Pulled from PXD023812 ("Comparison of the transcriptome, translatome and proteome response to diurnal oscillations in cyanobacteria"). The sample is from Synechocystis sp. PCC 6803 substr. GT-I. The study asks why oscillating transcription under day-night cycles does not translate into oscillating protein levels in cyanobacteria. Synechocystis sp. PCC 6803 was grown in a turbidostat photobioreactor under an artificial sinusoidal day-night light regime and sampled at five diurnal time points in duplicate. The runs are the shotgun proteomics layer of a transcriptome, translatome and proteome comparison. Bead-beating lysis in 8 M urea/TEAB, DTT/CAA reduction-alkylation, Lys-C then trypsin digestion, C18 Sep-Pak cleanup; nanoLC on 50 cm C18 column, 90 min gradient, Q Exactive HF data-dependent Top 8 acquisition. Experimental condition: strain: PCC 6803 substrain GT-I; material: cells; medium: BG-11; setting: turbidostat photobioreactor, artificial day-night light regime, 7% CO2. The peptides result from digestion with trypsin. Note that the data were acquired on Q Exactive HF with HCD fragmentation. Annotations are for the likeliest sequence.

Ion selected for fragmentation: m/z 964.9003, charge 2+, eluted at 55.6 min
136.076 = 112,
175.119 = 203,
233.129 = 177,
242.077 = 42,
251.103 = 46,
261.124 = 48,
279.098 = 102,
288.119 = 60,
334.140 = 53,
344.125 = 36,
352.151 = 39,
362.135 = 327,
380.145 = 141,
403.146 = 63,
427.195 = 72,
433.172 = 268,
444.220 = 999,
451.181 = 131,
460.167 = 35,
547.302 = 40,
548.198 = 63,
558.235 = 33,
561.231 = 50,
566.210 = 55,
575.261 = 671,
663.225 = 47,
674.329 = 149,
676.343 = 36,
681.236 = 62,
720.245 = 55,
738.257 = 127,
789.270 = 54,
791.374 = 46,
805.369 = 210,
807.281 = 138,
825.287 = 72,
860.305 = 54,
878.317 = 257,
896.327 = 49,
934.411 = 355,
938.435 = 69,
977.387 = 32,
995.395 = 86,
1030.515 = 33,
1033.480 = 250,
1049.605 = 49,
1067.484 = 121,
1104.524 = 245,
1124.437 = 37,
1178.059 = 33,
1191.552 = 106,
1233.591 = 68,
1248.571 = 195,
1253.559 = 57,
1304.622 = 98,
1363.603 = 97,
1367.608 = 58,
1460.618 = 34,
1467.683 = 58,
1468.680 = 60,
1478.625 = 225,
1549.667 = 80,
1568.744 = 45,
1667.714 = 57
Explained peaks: 136.076 (immonium Y), 175.119 (y1), 251.103 (a2), 279.098 (b2), 288.119 (internal TAD), 352.151 (a3), 362.135 (b3-H2O), 380.145 (b3), 403.146 (internal TADD), 427.195 (y4-NH3), 433.172 (b4-H2O), 444.220 (y4), 451.181 (b4), 548.198 (b5-H2O), 558.235 (y5-NH3), 566.210 (b5), 575.261 (y5), 663.225 (b6-H2O), 674.329 (y6), 681.236 (b6), 720.245 (b7-H2O), 738.257 (b7), 805.369 (y7), 807.281 (b8-H2O), 825.287 (b8), 878.317 (b9-H2O), 896.327 (b9), 934.411 (y8), 977.387 (b10-H2O), 995.395 (b10), 1033.480 (y9), 1104.524 (y10), 1124.437 (b11), 1191.552 (y11), 1248.571 (y12), 1363.603 (y13), 1460.618 (y14-H2O), 1478.625 (y14), 1549.667 (y15)
Proposed peptide: S[Formyl]YTADDGSAVEMVMPGDR, outside chance, 35% / [Formyl]-SYTADDGSAVEMVMPGDR, outside chance, 30% / SYT[Formyl]ADDGSAVEMVMPGDR, outside chance, 25%
The peaks do not settle the modification site.